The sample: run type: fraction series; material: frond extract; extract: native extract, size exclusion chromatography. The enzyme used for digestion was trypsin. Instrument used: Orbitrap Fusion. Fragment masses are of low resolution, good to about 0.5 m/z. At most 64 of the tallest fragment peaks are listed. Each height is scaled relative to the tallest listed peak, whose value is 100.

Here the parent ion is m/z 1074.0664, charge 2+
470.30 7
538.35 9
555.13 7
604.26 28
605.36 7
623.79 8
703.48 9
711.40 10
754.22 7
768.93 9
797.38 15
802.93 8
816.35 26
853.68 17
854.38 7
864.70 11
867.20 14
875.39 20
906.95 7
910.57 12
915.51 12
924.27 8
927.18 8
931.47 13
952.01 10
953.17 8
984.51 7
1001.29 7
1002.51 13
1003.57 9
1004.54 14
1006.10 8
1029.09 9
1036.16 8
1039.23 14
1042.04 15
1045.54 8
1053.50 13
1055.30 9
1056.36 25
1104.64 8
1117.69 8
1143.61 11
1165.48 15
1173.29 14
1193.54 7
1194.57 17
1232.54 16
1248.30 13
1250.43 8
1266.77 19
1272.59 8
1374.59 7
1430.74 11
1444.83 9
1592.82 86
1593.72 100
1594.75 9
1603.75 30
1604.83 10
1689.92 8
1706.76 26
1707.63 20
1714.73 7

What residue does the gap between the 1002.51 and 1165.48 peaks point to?
The residue matching the gap of 162.97 is tyrosine (Y), residue mass 163.06.

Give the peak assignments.
y5 (604.26); y7 (816.35); y8 (915.51); y9 (1002.51); y10 (1165.48); y11 (1266.77); y14 (1592.82); y14++ (797.38); y15 (1706.76); y15++ (854.38); y16++ (910.57); b11 (1232.54); b13 (1444.83); y9-H2O (984.51); b5-NH3 (538.35); a10 (1117.69); y5 iso1 (605.36); y9 iso1 (1003.57); y14 iso1 (1593.72); y15 iso1 (1707.63)

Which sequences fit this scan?
TLIINPDNTYSVLVDNVEK
Assignment confidence: 99%
Other possibilities: n/a